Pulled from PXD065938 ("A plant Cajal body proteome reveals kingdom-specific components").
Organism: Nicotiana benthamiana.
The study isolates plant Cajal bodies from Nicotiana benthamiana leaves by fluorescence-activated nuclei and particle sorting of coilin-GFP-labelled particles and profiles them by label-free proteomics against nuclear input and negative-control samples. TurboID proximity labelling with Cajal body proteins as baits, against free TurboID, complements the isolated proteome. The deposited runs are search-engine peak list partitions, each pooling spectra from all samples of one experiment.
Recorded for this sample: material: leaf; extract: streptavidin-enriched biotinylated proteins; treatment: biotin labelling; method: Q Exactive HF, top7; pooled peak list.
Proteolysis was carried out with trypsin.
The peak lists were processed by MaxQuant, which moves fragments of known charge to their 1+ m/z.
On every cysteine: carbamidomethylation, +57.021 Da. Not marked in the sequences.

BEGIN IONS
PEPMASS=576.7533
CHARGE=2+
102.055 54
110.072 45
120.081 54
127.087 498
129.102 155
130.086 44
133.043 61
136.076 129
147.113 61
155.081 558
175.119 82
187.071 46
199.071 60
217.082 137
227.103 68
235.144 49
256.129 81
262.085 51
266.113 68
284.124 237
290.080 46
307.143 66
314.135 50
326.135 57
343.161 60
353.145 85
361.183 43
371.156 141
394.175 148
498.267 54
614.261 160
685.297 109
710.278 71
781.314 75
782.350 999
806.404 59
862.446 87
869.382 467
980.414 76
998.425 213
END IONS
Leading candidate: GPESPAGYSCK
Confidence: confident, 99%
Modified residues: only the fixed ones; Error: +0.3 ppm; Explained intensity: 85%; Bonds covered: 8 of 10; Precursor neutral mass: 1151.492 Da; Order not shown by the fragments: G1-P2, G7-Y8
Annotation:
102.06 E immonium
127.09 a(2)
129.10 y(1)-H2O
130.09 y(1)-NH3
133.04 C(cam) immonium
136.08 Y immonium
147.11 y(1)
155.08 b(2)
199.07 int(ES-H2O)
217.08 int(ES)
227.10 int(PE)
256.13 a(3)
266.11 b(3)-H2O
284.12 b(3)
307.14 y(2)
314.14 int(PES)
343.16 a(4)
353.15 b(4)-H2O
371.16 b(4)
394.18 y(3)
614.26 y(5)
685.30 y(6)
782.35 y(7)
869.38 y(8)
980.41 y(9)-H2O
998.43 y(9)